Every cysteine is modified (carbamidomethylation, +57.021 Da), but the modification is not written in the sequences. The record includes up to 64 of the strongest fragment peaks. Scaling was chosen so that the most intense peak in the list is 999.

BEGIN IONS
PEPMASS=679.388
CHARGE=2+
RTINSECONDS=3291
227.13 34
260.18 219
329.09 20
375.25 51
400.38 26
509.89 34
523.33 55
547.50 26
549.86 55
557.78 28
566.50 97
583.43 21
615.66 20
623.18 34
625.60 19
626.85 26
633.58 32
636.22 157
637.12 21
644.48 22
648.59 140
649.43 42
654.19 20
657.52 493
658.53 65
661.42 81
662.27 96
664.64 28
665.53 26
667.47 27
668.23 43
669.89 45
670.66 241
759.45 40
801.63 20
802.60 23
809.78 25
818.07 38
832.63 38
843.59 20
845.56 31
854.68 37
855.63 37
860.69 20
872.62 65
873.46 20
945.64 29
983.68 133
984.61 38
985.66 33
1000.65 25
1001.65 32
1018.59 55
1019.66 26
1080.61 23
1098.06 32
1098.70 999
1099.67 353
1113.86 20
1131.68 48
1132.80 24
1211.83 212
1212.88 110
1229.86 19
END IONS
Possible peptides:
1. LLIGERTAEDIK [near certain]
PTMs: none | Calculated monoisotopic mass: 1356.7613 Da | Share of listed intensity explained: 57% | Backbone bonds with an ion: 7 of 11 | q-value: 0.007 | Protein: Cell shape-determining protein Mbl (mbl, P39751) | Location: 196-207 | Stretches of unproven order: G4-E5, R6-A8
Annotated peaks:
b2	227.13
y2	260.18
y3	375.25
y9++	509.89
y10++	566.50
parent-H2O++	670.66
y7	832.63
b8	854.68
b9	983.68
b9 isotope	984.61
y9-H2O	1000.65
y9-NH3	1001.65
y9	1018.59
y9 isotope	1019.66
b10-H2O	1080.61
b10	1098.70
b10 isotope	1099.67
y10	1131.68
y10 isotope	1132.80
b11	1211.83
b11 isotope	1212.88

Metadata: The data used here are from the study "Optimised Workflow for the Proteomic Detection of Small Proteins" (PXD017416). organism=Bacillus subtilis subsp. subtilis str. 168. Experimental condition: strain: 168 trp+; material: cells; extract: Lys-C digest; method: LTQ Orbitrap Elite, CID. The technique used to fragment the peptides was CID. MS2 resolution: low (0.5 m/z tolerance).